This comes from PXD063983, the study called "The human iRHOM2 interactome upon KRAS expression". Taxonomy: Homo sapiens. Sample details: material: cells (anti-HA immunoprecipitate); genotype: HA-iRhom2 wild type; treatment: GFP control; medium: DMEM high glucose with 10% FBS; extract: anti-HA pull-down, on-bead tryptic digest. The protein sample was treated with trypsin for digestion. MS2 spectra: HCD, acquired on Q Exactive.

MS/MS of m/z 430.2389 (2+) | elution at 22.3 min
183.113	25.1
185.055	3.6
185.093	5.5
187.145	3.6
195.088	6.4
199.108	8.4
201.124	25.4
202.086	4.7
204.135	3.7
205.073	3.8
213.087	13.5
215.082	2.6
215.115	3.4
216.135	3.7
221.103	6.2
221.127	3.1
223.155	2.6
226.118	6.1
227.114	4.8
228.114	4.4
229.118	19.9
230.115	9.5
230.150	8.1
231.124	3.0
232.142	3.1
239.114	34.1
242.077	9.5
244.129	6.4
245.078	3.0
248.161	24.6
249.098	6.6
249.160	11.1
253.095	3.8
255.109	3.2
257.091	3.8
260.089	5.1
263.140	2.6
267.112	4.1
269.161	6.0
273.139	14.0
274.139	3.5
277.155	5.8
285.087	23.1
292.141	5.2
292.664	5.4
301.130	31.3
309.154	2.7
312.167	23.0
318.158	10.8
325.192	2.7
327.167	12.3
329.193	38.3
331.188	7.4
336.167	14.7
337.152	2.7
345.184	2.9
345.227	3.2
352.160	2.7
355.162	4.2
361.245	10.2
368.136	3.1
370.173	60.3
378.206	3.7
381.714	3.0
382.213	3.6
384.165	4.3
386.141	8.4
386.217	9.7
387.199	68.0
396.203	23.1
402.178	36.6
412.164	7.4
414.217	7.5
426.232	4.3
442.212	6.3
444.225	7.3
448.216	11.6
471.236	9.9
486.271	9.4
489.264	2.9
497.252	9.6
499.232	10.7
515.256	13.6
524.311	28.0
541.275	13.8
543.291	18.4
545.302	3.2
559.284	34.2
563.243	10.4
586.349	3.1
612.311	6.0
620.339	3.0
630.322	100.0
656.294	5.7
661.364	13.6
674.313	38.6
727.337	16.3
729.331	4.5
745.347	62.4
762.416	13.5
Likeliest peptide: PTHYLTK
Confidence: 40%
Also possible: other - 60%
Measured neutral mass: 858.463 Da
Peak assignments: y4 at 524.311; y2 at 248.161; b3 at 336.167; y5 at 661.364; y6 at 762.416; b3-H2O at 318.158; b4 at 499.232; y3 at 361.245; a4 at 471.236; b2 at 199.108; y2-H2O at 230.150; y5(2+) at 331.188; b5 at 612.311; y6(2+) at 381.714